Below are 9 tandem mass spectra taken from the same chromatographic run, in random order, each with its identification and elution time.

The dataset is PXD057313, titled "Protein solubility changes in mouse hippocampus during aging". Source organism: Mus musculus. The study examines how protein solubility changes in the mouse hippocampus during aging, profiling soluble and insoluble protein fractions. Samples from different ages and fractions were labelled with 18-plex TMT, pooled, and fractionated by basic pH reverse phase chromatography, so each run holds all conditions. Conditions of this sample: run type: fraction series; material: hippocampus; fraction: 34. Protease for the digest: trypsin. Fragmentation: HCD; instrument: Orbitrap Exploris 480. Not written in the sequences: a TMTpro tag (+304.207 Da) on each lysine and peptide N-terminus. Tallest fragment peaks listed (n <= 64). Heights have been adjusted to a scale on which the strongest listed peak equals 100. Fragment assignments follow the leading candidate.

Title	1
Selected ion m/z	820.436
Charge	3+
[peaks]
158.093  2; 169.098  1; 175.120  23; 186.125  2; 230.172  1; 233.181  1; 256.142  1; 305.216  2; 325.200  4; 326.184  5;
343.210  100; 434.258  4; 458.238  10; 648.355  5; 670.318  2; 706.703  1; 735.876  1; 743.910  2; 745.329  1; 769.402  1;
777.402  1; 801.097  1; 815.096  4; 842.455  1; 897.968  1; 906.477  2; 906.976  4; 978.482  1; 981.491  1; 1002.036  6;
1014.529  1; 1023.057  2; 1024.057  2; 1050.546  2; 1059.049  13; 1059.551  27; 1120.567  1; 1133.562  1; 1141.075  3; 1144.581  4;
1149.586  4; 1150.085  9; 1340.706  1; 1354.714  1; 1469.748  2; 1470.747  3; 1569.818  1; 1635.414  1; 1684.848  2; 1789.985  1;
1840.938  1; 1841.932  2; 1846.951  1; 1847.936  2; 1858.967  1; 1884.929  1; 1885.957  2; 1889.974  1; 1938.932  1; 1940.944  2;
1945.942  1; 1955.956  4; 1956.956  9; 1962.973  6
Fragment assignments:
* 175.120 = y1 +R
* 343.210 = y3 +PA
* 458.238 = y4 +D
* 670.318 = y6 +PD
* 906.477 = y12^2+
* 434.258 = b1 +E
* 648.355 = b3 +VD
* 777.402 = b4 +E
* 743.910 = b7^2+ +YKN
* 1789.985 = b9 +FR
* 1059.049 = b12^2+ +PDD
* 158.093 = y1-17
* 325.200 = y3-18
* 326.184 = y3-17
* 897.968 = y12-17^2+
* 169.098 = internal-PA
* 305.216 = whole tag
* 906.976 = y12^2+ 13C
* 1059.551 = b12^2+ 13C
Possible sequences: {"EVDEYKNFRPDDPAR": 0.99}
Recorded at 86.9 min

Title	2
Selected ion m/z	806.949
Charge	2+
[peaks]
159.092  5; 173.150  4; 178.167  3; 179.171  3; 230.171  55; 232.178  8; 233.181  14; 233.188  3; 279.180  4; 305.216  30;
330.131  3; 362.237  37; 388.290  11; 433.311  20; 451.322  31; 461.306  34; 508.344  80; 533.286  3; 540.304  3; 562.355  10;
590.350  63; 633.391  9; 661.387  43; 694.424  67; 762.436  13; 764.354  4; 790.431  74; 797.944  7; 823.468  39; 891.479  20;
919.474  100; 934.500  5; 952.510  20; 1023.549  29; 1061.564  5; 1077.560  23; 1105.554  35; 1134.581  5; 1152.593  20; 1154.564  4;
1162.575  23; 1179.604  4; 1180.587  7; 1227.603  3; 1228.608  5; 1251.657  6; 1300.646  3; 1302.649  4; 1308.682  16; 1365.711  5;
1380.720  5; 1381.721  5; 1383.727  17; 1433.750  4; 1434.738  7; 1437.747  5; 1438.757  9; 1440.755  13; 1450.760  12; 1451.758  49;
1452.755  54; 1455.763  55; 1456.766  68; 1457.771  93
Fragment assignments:
* 451.322 = y1 +K
* 508.344 = y2 +G
* 694.424 = y3 +W
* 823.468 = y4 +E
* 952.510 = y5 +E
* 1023.549 = y6 +A
* 1152.593 = y7 +E
* 1251.657 = y8 +V
* 362.237 = b1 +G
* 461.306 = b2 +V
* 590.350 = b3 +E
* 661.387 = b4 +A
* 790.431 = b5 +E
* 919.474 = b6 +E
* 1105.554 = b7 +W
* 1162.575 = b8 +G
* 934.500 = y5-18
* 1134.581 = y7-18
* 433.311 = a2
* 562.355 = a3
* 633.391 = a4
* 762.436 = a5
* 891.479 = a6
* 1077.560 = a7
* 797.944 = p-18^2+
* 330.131 = internal-EAE
* 159.092 = imm. W
* 305.216 = whole tag
Possible sequences: {"GVEAEEWGK": 0.99}
Recorded at 88.2 min

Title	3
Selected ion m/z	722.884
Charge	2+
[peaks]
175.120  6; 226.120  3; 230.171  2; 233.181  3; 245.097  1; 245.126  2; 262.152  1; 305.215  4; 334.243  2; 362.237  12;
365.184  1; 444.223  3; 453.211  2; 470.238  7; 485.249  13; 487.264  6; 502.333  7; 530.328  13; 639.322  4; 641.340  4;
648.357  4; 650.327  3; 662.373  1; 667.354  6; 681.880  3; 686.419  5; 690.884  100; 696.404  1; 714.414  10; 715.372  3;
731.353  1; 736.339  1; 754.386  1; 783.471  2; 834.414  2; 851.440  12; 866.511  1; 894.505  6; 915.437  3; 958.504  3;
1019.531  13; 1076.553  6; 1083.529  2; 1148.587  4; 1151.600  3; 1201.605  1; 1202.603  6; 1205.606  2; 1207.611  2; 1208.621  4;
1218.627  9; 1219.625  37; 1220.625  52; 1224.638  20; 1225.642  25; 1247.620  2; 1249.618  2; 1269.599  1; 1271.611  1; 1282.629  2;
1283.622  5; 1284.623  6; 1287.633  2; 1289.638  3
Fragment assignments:
* 175.120 = y1 +R
* 262.152 = y2 +S
* 487.264 = y4 +PQ
* 731.353 = y6 +PM[Oxidation]
* 915.437 = y8 +PS
* 1083.529 = y10 +PA
* 362.237 = b1 +G
* 530.328 = b3 +PA
* 714.414 = b5 +PS
* 958.504 = b7 +PM[Oxidation]
* 245.126 = y2-17
* 470.238 = y4-17
* 667.354 = y6-64
* 754.386 = y7-64
* 851.440 = y8-64
* 1019.531 = y10-64
* 696.404 = b5-18
* 894.505 = b7-64
* 334.243 = a1
* 502.333 = a3
* 686.419 = a5
* 690.884 = p-64^2+
* 305.215 = whole tag
Possible sequences: {"GPAPSPM[Oxidation]PQSR": 0.99}
Recorded at 23.6 min

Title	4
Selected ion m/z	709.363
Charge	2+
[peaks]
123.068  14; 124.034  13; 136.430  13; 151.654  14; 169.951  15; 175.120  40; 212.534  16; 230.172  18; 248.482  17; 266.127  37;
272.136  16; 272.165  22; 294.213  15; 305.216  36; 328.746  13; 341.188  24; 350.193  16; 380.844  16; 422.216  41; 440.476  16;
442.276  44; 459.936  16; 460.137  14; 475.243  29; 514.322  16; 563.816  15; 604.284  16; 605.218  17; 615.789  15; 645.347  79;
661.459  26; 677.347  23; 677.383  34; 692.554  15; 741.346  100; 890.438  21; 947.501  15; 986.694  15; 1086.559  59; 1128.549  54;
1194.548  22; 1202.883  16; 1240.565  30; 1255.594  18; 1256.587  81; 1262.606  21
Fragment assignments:
* 175.120 = y1 +R
* 475.243 = y3 +WN
* 604.284 = y4 +E
* 741.346 = y5 +H
* 677.383 = b4
* 272.136 = y2-17
* 305.216 = whole tag
Possible sequences: {"SLGDHEWNR": 0.95}
Recorded at 44.6 min

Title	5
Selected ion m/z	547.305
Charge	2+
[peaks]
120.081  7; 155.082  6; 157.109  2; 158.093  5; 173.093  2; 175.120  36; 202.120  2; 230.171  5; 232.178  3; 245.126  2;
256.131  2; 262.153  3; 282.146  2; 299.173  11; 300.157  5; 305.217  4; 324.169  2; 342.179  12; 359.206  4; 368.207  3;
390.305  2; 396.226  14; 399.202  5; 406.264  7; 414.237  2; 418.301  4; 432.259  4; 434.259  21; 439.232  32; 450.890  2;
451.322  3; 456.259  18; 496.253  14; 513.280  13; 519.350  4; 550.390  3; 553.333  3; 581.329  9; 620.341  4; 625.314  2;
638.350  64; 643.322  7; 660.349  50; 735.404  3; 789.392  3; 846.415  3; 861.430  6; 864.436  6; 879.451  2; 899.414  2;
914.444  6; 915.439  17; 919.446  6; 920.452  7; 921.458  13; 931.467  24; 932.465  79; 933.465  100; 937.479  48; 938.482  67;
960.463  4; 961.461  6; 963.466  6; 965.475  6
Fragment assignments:
* 175.120 = y1 +R
* 262.153 = y2 +S
* 359.206 = y3 +P
* 456.259 = y4 +P
* 513.280 = y5 +G
* 660.349 = y6 +F
* 434.259 = b1 +E
* 581.329 = b2 +F
* 638.350 = b3 +G
* 735.404 = b4 +P
* 157.109 = y1-18
* 158.093 = y1-17
* 245.126 = y2-17
* 342.179 = y3-17
* 439.232 = y4-17
* 496.253 = y5-17
* 643.322 = y6-17
* 620.341 = b3-18
* 406.264 = a1
* 553.333 = a2
* 282.146 = internal-PPS
* 399.202 = internal-FGPP
* 120.081 = imm. F
* 305.217 = whole tag
Possible sequences: {"EFGPPSR": 0.99}
Recorded at 45.1 min

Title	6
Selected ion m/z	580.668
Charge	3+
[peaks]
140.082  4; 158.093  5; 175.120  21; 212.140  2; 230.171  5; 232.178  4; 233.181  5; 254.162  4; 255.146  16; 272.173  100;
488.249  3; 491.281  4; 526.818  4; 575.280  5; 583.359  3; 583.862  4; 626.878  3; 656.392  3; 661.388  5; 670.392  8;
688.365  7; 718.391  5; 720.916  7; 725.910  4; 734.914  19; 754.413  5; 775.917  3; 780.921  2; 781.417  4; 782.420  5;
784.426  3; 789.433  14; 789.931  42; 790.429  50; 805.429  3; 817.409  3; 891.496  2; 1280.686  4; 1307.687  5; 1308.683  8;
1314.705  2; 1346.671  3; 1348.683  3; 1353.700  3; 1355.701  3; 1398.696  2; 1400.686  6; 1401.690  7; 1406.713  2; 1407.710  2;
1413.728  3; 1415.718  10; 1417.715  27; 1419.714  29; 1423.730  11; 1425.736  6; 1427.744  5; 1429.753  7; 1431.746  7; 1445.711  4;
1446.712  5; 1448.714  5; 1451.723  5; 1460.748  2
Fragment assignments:
* 175.120 = y1 +R
* 272.173 = y2 +P
* 488.249 = y4 +SE
* 575.280 = y5 +S
* 688.365 = y6 +L
* 817.409 = y7 +E
* 491.281 = b2 +GE
* 526.818 = b4^2+ +KE
* 583.359 = b5^2+ +L
* 626.878 = b6^2+ +S
* 670.392 = b7^2+ +S
* 734.914 = b8^2+ +E
* 158.093 = y1-17
* 254.162 = y2-18
* 255.146 = y2-17
* 661.388 = b7-18^2+
* 725.910 = b8-18^2+
* 583.862 = b5^2+ 13C
Possible sequences: {"GEKELSSEPR": 0.99}
Recorded at 42.7 min

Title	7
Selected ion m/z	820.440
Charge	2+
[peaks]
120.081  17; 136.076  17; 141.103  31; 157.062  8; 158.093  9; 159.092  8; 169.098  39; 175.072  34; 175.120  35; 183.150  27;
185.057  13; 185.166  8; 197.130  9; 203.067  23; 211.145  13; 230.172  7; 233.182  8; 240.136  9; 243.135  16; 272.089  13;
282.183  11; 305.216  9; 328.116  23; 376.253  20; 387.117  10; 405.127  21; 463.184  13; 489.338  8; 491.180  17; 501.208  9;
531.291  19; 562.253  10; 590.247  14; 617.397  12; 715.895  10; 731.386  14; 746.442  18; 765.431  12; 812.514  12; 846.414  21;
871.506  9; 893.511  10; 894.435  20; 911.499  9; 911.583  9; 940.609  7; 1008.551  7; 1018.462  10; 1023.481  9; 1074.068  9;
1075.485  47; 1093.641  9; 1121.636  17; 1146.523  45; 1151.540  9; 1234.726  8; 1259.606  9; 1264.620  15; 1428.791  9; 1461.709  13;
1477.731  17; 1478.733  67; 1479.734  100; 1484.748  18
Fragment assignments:
* 175.120 = y1 +R
* 531.291 = y4 +LNE
* 894.435 = y7 +FSE
* 1023.481 = y8 +E
* 1151.540 = y9 +Q
* 1264.620 = y10 +L
* 376.253 = b1 +A
* 489.338 = b2 +L
* 617.397 = b3 +Q
* 746.442 = b4 +E
* 893.511 = b5 +F
* 158.093 = y1-17
* 120.081 = imm. F
* 305.216 = whole tag
Possible sequences: {"ALQEFSELNER": 0.99}
Recorded at 90.7 min

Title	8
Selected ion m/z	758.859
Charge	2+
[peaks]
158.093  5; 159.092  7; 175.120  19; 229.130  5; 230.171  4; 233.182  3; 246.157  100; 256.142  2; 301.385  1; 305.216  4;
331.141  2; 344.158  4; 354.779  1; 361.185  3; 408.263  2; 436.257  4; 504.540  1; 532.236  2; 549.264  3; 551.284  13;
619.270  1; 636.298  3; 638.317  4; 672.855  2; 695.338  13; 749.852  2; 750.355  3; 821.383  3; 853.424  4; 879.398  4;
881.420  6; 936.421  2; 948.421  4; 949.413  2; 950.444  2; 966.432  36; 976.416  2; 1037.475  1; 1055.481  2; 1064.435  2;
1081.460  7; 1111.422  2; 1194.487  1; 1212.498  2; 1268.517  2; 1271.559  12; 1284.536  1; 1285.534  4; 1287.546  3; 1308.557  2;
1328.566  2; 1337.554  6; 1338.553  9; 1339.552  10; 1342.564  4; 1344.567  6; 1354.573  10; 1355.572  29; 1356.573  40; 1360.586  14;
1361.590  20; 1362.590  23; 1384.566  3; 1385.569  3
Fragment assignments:
* 175.120 = y1 +R
* 246.157 = y2 +A
* 361.185 = y3 +D
* 549.264 = y5 +ST
* 636.298 = y6 +S
* 879.398 = y8 +GW
* 966.432 = y9 +S
* 1081.460 = y10 +D
* 436.257 = b1 +M
* 551.284 = b2 +D
* 638.317 = b3 +S
* 695.338 = b4 +G
* 881.420 = b5 +W
* 1055.481 = b7 +SS
* 1271.559 = b9 +TD
* 158.093 = y1-17
* 229.130 = y2-17
* 344.158 = y3-17
* 532.236 = y5-17
* 619.270 = y6-17
* 948.421 = y9-18
* 949.413 = y9-17
* 1064.435 = y10-17
* 950.444 = b6-18
* 1037.475 = b7-18
* 408.263 = a1
* 853.424 = a5
* 749.852 = p-18^2+
* 331.141 = internal-SGW
* 159.092 = imm. W
* 305.216 = whole tag
* 750.355 = p-18^2+ 13C
Possible sequences: {"MDSGWSSTDAR": 0.99}
Recorded at 68.4 min

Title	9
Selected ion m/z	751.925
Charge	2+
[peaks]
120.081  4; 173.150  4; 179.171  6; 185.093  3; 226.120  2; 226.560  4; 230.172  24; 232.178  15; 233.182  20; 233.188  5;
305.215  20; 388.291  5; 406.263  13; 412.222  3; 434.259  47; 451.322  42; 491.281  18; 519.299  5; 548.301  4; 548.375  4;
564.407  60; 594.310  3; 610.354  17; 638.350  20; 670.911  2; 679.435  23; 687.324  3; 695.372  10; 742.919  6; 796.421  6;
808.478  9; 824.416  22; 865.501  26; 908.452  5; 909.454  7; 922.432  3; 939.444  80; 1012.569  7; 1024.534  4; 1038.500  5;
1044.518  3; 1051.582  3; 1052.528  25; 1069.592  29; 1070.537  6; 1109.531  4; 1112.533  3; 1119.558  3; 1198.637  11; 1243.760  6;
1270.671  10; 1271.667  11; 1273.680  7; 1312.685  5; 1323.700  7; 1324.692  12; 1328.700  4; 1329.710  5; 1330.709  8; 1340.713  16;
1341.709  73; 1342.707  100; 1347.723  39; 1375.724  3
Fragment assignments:
* 451.322 = y1 +K
* 564.407 = y2 +L
* 679.435 = y3 +D
* 808.478 = y4 +E
* 865.501 = y5 +G
* 1012.569 = y6 +F
* 1069.592 = y7 +G
* 434.259 = b1 +E
* 491.281 = b2 +G
* 638.350 = b3 +F
* 695.372 = b4 +G
* 824.416 = b5 +E
* 939.444 = b6 +D
* 1052.528 = b7 +L
* 1051.582 = y7-18
* 406.263 = a1
* 610.354 = a3
* 796.421 = a5
* 1024.534 = a7
* 742.919 = p-18^2+
* 120.081 = imm. F
* 305.215 = whole tag
Possible sequences: {"EGFGEDLK": 0.99}
Recorded at 89.0 min